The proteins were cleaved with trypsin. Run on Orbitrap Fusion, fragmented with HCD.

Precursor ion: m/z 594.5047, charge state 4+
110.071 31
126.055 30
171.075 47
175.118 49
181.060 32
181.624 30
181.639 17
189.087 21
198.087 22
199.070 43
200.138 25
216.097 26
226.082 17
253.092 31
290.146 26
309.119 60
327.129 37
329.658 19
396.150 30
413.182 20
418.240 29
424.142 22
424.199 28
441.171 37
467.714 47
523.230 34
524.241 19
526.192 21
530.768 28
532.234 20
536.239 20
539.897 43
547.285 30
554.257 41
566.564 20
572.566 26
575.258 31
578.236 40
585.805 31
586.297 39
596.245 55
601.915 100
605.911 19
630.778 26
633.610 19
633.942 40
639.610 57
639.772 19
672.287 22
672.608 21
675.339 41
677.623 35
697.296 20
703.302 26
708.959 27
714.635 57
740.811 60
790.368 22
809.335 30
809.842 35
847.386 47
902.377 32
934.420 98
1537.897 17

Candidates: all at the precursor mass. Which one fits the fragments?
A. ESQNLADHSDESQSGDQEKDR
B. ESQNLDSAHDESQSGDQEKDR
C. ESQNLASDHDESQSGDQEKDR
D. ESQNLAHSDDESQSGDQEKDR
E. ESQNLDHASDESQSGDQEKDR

ESQNLADHSDESQSGDQEKDR, candidate A. Compare the matched b and y ions: 21 for A, 17 for B, 18 for C, 18 for D and 18 for E.

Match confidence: secure
Interpreted peaks:
y_16^3+	601.915
y_8	934.420
y_13^2+	740.811
y_17^3+	639.610
y_1	175.118
y_7	847.386
y_8^2+	467.714
b_2-H2O	199.070
y_14^3+	539.897
y_5	675.339
b_5-H2O	554.257
y_15^3+	578.236
b_3-H2O	327.129
b_4-H2O	441.171
y_14^2+ iso1	809.842
y_18^3+	677.623
y_9-NH3^2+	523.230
y_16^2+	902.377
imm. H	110.071
y_10^2+	575.258
DH internal	253.092
y_14^2+	809.335
y_4	547.285
y_3	418.240
y_7^2+	424.199
SQ internal	216.097
y_2	290.146
y_11-H2O^2+	630.778
SQ-H2O internal	198.087
y_6	790.368
a_2	189.087
y_12^2+	697.296
y_5-NH3^2+	329.658
y_11^2+	639.772